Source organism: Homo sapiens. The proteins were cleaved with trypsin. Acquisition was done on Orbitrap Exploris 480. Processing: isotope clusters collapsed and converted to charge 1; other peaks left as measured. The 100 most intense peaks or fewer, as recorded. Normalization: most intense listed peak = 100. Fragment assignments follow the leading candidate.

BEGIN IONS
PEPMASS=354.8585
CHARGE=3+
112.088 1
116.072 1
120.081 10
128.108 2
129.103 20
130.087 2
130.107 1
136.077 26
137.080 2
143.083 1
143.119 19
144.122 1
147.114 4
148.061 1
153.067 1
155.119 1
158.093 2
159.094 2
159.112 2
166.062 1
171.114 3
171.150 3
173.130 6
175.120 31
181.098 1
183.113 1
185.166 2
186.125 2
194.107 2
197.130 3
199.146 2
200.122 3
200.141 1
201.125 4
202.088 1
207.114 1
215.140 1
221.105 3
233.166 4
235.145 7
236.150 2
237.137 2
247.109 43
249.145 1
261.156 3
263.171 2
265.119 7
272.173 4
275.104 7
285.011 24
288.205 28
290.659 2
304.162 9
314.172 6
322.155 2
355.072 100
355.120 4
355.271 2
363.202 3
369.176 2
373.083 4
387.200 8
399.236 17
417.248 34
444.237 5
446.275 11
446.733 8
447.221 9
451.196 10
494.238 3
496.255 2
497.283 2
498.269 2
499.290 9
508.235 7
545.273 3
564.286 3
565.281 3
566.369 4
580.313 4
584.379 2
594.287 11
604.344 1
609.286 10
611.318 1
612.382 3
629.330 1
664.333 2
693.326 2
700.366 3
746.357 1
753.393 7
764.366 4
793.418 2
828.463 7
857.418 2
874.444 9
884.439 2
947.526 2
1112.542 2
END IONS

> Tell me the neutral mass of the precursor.
The value is 1061.554 Da, the product of (m/z − 1.00728) and 3.

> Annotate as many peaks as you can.
112.088 = imm R-17, 143.119 = a2, 144.122 = a2+i, 158.093 = y1-17, 171.114 = b2, 175.120 = y1, 304.162 = y2, 314.172 = int AEL, 387.200 = y3-64, 446.733 = y7^2, 451.196 = y3, 499.290 = b5, 564.286 = y4, 584.379 = a6, 612.382 = b6, 629.330 = y5-64, 693.326 = y5, 700.366 = y6-64, 746.357 = y6-18, 764.366 = y6, 828.463 = y7-64, 874.444 = y7-18

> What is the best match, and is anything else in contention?
1) GLKAELM[+15.9949]ER (prob. 0.99)

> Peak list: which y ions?
y1, y2, y3, y4, y5, y6 and y7.